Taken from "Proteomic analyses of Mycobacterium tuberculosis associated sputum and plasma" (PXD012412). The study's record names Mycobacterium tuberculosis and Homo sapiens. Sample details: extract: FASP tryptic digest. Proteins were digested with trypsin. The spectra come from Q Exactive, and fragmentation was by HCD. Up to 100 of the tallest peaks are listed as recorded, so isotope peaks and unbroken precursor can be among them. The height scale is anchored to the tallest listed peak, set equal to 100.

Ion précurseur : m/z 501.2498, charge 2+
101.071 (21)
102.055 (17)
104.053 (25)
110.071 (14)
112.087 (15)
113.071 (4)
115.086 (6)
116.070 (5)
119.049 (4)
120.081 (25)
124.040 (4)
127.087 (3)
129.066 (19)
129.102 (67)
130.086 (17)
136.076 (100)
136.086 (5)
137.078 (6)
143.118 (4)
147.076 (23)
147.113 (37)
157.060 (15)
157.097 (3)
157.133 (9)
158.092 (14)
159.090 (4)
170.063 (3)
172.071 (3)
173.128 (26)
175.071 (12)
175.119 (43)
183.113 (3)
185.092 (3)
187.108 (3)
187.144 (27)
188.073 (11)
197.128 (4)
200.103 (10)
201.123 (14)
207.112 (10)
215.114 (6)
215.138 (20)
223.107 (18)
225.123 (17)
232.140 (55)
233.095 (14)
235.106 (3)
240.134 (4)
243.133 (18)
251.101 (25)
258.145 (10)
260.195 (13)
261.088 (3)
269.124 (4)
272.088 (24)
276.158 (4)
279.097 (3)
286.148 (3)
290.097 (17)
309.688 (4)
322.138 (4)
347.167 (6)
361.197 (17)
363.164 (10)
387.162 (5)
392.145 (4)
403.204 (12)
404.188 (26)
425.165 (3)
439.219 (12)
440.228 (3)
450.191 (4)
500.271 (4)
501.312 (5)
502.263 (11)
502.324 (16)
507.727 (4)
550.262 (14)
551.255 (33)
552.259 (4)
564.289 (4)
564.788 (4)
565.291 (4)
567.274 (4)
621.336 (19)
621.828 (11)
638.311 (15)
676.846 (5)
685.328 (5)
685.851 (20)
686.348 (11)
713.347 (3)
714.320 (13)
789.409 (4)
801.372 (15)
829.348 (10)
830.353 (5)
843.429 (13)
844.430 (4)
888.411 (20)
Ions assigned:
147.113 → y1 +K
276.158 → y2 +E
439.219 → y3 +Y
567.274 → y4 +Q
638.311 → y5 +A
801.372 → y6 +Y
888.411 → y7 +S
201.123 → b2 +IS
129.102 → y1-H2O
130.086 → y1-NH3
258.145 → y2-H2O
183.113 → b2-H2O
173.128 → a2
322.138 → internal SYA
363.164 → internal YAQ
101.071 → imm. Q
102.055 → imm. E
136.076 → imm. Y
137.078 → imm. Y isotope
Putative IDs:
- ISYAQYEK (prob. 0.99)
Chemical formula: C46H68N10O15
Calculated monoisotopic mass: 1000.4866 Da
Error: -1.5 ppm
Explained intensity: 31%
Taxon: Homo sapiens